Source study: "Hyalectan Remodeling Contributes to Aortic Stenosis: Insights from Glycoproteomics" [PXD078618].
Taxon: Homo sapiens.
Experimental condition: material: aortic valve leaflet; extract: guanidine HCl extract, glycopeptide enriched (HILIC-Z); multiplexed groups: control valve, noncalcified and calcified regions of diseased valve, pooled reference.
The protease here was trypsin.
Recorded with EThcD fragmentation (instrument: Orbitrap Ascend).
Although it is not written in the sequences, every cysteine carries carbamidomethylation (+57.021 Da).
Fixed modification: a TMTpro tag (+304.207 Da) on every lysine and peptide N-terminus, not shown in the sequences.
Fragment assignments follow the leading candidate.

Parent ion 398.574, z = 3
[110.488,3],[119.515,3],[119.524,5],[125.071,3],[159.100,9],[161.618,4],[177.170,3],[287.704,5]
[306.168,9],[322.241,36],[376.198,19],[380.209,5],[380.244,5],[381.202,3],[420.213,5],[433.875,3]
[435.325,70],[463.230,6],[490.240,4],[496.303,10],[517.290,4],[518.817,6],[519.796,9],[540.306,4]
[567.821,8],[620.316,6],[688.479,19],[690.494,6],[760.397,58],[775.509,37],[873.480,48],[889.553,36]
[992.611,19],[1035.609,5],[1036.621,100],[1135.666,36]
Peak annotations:
- c6, 1036.621
- c1, 435.325
- z6, 760.397
- c4, 775.509
- c5, 889.553
- c3, 688.479
- z1, 159.100
- z2, 306.168
- y5, 620.316
- c6++, 518.817
- z3, 420.213
- b2++, 287.704
- c6-H, 1035.609
Matches:
  LRPSNFR | 99%
PTMs: only the fixed ones; Calculated monoisotopic mass: 1192.7001 Da; Bonds covered: 6 of 6; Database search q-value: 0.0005